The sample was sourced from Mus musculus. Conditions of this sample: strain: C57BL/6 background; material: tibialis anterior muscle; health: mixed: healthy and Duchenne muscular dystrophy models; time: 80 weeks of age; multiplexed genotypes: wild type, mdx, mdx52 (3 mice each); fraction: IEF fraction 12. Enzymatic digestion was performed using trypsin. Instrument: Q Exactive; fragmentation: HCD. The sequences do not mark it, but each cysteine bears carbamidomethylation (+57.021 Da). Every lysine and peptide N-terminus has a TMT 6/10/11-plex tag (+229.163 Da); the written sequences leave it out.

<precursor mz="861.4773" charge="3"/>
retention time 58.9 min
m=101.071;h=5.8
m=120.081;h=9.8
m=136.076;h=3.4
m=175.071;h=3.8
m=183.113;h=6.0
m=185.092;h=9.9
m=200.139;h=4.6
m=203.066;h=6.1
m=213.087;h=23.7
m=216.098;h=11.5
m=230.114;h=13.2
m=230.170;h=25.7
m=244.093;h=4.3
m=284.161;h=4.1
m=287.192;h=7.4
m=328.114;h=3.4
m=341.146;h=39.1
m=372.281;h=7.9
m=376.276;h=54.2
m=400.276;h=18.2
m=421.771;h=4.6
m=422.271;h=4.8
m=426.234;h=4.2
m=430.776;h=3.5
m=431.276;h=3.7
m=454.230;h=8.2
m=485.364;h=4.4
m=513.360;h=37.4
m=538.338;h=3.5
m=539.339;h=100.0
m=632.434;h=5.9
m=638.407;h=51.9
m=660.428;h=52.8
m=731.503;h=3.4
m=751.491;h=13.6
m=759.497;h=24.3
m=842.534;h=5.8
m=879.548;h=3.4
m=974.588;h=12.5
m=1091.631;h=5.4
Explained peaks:
immonium Q 101.07
immonium F 120.08
immonium Y 136.08
SS internal 175.07
DP-28 internal 185.09
DS internal 203.07
DP internal 213.09
TN internal 216.10
whole tag 230.17
DQ internal 244.09
b1 287.19
DPD internal 328.11
PDQ internal 341.15
a2 372.28
y1 376.28
b2 400.28
PDQL internal 454.23
a3 485.36
b3 513.36
y2 539.34
a4 632.43
y3 638.41
b4 660.43
a5 731.50
y4 751.49
b5 759.50
b6-18 842.53
y5 879.55
b7 974.59
y7 1091.63
Top candidate: GLLFVTNIDSSDPDQLVYK [confident]
Mass error: +2.1 ppm; Share of listed intensity explained: 92%; Bonds covered: 12 of 18; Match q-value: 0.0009; Protein's organism: Mus musculus; Observed mass: 2581.410 Da